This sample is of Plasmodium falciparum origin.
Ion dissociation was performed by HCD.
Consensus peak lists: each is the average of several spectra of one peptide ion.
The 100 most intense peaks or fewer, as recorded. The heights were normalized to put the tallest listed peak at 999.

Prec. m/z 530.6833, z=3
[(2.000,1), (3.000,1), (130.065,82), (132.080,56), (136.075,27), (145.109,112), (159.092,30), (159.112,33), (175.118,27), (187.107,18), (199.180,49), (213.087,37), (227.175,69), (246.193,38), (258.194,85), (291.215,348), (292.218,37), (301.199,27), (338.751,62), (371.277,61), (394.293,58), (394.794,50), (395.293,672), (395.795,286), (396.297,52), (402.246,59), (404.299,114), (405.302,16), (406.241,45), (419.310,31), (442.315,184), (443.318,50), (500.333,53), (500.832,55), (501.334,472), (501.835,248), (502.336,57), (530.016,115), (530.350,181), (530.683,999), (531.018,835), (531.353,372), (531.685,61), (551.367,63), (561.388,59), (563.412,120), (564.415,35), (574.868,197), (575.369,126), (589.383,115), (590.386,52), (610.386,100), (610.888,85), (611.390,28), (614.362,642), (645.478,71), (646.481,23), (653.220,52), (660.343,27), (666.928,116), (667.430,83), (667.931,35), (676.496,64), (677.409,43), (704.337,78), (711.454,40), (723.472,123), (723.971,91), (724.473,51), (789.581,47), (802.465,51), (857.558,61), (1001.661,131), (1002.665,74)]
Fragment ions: 145.109 tag ion, 199.180 LL-CO internal, 213.087 PD internal, 227.175 LL internal, 258.194 b1, 291.215 y1, 292.218 y1 isotope, 338.751 y3++, 371.277 b2, 395.293 y4++, 395.795 y4++ isotope, 396.297 y4++ 2nd isotope, 442.315 b3, 443.318 b3 isotope, 501.334 y6++, 501.835 y6++ isotope, 502.336 y6++ 2nd isotope, 530.683 p+++, 531.018 p+++ isotope, 531.353 p+++ 2nd isotope, 531.685 p+++ 3rd isotope, 561.388 a4, 563.412 y2, 564.415 y2 isotope, 574.868 y7++, 575.369 y7++ isotope, 589.383 b4, 590.386 b4 isotope, 610.386 y8++, 610.888 y8++ isotope, 611.390 y8++ 2nd isotope, 666.928 y9++, 667.430 y9++ isotope, 667.931 y9++ 2nd isotope, 676.496 y3, 711.454 PDLLK(+144.10) internal, 789.581 y4, 1001.661 y6, 1002.665 y6 isotope
Peptide matches:
  (+144.10)-LLAFPDLLK(+144.10)K(+144.10)	99%
Elemental formula: C69[13C]9H132N15[15N]3O16
Monoisotopic mass: 1589.0282 Da
Share of listed intensity explained: 73%